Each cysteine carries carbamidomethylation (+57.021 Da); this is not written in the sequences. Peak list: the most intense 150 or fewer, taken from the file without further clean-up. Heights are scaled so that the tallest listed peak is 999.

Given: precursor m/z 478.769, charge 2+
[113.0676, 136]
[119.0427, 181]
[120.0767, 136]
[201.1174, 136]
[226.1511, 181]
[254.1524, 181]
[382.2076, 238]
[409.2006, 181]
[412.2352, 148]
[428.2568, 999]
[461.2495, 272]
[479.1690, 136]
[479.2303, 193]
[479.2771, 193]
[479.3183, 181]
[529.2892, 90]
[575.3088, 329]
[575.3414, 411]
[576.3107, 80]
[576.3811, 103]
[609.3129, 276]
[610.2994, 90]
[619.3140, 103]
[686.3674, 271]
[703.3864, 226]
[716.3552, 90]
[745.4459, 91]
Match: VGPQWKNK
Certainty: likely
Other candidates: none in contention
Neutral mass: 955.523 Da
Labelled peaks: 575.3414 (y4), 703.3864 (y5 +Q), 254.1524 (b3 +VGP), 382.2076 (b4 +Q), 686.3674 (y5-NH3), 226.1511 (a3)

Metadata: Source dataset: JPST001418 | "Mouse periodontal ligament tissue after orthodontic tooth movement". The sample derives from Mus musculus. Sample details: strain: C57BL/6J; material: periodontal ligament, mesial side (compression); treatment: orthodontic tooth movement (Ni-Ti coil spring, 25 gf); time: 14 days. Protease for the digest: trypsin. Data acquired on TripleTOF 5600.